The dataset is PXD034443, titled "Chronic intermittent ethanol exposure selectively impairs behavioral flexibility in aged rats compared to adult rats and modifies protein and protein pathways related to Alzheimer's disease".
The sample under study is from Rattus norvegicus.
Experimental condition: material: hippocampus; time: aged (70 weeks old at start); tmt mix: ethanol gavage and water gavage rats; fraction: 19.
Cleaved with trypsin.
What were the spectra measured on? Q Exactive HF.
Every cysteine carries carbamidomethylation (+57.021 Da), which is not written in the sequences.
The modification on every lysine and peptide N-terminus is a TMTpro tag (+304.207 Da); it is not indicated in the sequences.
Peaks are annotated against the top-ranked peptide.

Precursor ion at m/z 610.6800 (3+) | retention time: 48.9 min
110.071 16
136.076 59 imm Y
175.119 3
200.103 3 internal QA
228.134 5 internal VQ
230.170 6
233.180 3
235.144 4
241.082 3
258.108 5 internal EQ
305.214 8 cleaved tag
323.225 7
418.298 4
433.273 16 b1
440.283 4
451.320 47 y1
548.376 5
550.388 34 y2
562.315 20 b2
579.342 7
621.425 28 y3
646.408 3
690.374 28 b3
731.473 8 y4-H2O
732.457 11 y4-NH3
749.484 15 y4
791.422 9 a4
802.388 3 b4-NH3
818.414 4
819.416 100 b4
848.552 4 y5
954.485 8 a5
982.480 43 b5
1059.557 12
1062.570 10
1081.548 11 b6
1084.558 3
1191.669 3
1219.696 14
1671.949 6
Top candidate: QEQEYVQAVK (confident)
Modifications: only the fixed ones | Molecular formula: C69[13C]14H134N16[15N]4O25 | Precursor error: +0.1 ppm | Share of listed intensity explained: 80% | Bonds covered: 9 of 9 | From protein: Annexin A1 (Anxa1, P07150) | Species: Rattus norvegicus | Residues whose order the peaks leave open: none